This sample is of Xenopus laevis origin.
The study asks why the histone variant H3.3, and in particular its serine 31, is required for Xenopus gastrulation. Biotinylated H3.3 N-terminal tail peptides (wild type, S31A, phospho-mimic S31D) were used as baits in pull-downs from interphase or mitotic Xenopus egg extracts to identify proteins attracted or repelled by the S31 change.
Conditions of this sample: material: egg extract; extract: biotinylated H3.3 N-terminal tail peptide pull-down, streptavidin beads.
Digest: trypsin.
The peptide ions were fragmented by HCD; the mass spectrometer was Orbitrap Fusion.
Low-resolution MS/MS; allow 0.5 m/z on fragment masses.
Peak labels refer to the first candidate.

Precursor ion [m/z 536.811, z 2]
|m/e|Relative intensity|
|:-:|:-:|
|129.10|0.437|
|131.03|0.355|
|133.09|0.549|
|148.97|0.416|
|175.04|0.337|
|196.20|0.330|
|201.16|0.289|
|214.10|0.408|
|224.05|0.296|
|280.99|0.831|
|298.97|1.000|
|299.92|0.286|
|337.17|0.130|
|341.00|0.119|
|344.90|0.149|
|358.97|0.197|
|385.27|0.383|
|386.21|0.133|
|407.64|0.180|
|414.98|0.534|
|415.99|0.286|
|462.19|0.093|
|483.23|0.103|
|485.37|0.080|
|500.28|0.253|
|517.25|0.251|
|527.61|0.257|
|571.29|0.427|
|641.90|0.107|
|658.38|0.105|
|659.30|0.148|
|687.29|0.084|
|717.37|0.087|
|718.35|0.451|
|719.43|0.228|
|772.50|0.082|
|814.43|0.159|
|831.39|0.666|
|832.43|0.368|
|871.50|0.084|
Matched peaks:
175.04  y1 +R
385.27  y3 +LP
500.28  y4 +D
571.29  y5 +A
718.35  y6 +F
831.39  y7 +L
483.23  y4-NH3
814.43  y7-NH3
224.05  b2-H2O
337.17  b3-H2O
485.37  b4-NH3
214.10  a2
527.61  parent-H2O 2+
386.21  y3 iso1
719.43  y6 iso1
832.43  y7 iso1
Top hit: QILFADLPR
Estimated probability: 99%
PTMs: none; Theoretical neutral mass: 1071.6077 Da; Share of listed intensity explained: 40%; Bond coverage: 6 of 8; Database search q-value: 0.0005; Stretches of unproven order: Q1-I2, L7-P8